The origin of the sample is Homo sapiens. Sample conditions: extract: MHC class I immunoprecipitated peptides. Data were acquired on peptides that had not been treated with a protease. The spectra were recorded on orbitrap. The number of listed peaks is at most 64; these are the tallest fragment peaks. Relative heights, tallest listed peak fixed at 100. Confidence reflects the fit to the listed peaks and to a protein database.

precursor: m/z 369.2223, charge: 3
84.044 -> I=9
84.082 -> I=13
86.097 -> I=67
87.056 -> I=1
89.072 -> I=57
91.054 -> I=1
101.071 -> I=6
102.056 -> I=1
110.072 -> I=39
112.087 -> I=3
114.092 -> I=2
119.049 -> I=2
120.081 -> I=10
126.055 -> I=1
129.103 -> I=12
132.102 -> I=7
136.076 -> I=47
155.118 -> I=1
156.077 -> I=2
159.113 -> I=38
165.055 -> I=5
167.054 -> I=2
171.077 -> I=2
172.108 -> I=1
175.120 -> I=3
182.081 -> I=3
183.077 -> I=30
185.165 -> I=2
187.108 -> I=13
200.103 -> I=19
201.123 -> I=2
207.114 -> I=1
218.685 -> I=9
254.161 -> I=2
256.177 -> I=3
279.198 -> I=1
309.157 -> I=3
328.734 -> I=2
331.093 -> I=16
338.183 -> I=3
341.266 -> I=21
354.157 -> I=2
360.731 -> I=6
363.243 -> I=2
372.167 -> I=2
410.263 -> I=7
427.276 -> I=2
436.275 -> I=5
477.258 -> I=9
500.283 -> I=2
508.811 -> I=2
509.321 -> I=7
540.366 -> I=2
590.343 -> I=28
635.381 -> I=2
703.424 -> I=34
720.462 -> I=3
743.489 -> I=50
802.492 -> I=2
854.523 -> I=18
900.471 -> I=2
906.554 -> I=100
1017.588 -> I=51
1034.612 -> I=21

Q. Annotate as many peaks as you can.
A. y1 +Y (182.081), y2 +R (338.183), y5²⁺ +ILR (360.731), y6²⁺ +V (410.263), y7 +S (906.554), y8 +Q (1034.612), b2 +AQ (200.103), y3-NH3 (477.258), y4-NH3 (590.343), y5-NH3 (703.424), y6-NH3 (802.492), y8-NH3 (1017.588), b2-NH3 (183.077), a2 (172.108), int(SV-CO) (159.113), int(SV) (187.108), Imm-Q-NH3 (84.044), Imm-L/I (86.097), Imm-Q (101.071), Imm-R-NH3 (112.087), Imm-Y (136.076)

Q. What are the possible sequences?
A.
1) AQSVILRRY (near certain)

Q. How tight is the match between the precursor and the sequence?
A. Error +4.2 ppm vs. calculated m/z 369.2207.